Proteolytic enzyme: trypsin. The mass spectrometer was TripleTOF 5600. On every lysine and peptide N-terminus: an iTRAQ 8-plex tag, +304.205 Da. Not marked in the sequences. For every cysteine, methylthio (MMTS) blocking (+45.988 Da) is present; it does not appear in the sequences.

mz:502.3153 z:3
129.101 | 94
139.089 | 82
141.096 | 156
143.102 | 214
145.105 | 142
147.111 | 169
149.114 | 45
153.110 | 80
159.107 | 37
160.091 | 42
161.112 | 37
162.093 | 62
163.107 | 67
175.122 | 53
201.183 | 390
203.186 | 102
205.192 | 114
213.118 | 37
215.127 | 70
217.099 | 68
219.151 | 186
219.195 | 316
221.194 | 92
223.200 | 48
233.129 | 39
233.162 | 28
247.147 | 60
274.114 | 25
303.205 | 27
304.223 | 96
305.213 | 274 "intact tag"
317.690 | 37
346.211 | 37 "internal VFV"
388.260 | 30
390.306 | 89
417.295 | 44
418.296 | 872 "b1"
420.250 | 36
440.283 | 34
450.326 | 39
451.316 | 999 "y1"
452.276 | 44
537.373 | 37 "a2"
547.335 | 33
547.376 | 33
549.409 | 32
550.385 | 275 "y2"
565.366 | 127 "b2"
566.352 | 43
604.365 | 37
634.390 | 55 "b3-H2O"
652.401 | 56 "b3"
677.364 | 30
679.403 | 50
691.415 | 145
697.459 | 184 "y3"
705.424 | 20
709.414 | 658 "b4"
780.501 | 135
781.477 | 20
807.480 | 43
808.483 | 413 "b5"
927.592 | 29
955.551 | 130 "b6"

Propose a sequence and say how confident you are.
IFSGVFVK
How sure: very high

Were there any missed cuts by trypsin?
No site was missed.